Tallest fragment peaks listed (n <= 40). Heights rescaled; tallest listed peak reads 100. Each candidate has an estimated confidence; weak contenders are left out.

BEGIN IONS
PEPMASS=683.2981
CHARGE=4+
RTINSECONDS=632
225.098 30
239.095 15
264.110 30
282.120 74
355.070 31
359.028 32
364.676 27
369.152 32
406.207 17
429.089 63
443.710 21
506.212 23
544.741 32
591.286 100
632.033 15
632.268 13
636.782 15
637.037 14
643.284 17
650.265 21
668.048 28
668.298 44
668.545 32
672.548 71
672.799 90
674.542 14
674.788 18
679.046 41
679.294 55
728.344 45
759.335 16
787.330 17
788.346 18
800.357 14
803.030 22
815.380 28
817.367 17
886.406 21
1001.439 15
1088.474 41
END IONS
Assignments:
  406.207 y4+
  591.286 y6+ +GQ
  728.344 y7+ +H
  364.676 y7++
  815.380 y8+ +S
  886.406 y9+ +A
  443.710 y9++
  1001.439 y10+ +D
  1088.474 y11+ +S
  544.741 y11++
  759.335 y15++
  282.120 b3+ +SGH
  369.152 b4+ +S
  650.265 b7+ +GSH
  787.330 b8+ +H
  506.212 b10++ +SH
  643.284 y13-NH3++
  264.110 b3-H2O+
  679.046 precursor-NH3++++
  225.098 int(HS)
  679.294 precursor-NH3++++ iso1
Suggested sequence: SGHSGSHHSHTTSQGR(cit)SDASHGQSGSR - probable
Elemental formula: C104H160N44O44; Precursor error: -0.1 ppm; Bond coverage: 13 of 26

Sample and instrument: organism=Homo sapiens. Conditions of this sample: material: reconstructed human epidermis; treatment: phthalic anhydride (13C). The proteins had been digested by trypsin. Acquisition instrument: Q Exactive HF.